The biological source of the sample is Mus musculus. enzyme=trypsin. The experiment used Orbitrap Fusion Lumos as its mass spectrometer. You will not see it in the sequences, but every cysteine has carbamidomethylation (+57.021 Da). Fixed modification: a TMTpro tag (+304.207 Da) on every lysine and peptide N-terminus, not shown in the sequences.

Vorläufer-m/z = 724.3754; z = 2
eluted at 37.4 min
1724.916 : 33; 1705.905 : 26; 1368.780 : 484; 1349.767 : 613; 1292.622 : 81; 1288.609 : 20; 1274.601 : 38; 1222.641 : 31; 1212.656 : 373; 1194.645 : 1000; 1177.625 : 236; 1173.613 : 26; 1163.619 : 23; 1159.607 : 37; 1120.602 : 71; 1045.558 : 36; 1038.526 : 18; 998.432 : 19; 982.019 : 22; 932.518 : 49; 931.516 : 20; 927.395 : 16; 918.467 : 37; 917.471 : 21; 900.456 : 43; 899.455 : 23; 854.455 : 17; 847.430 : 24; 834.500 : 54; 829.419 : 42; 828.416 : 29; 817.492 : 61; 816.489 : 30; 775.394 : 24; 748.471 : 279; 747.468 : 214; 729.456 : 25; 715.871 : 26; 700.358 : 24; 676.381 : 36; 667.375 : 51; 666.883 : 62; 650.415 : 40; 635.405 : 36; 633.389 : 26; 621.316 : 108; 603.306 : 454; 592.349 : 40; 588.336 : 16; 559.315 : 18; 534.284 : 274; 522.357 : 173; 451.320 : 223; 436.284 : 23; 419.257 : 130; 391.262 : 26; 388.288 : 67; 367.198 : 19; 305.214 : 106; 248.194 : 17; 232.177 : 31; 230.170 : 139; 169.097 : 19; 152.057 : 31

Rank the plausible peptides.
1. NDS[Phospho]PQAK	very strong

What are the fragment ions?
305.214 [intact tag]; 391.262 [a1]; 419.257 [b1]; 451.320 [y1]; 522.357 [y2]; 534.284 [b2]; 603.306 [b3-H3PO4]; 633.389 [y3-NH3]; 650.415 [y3]; 700.358 [b4-H3PO4]; 729.456 [y4-H2O]; 747.468 [y4]; 816.489 [y5-H3PO4]; 828.416 [b5-H3PO4]; 899.455 [b6-H3PO4]; 931.516 [y6-H3PO4]

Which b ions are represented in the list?
b1 and b2.

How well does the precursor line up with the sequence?
That is an error of -0.2 ppm, since the calculated m/z is 724.3755.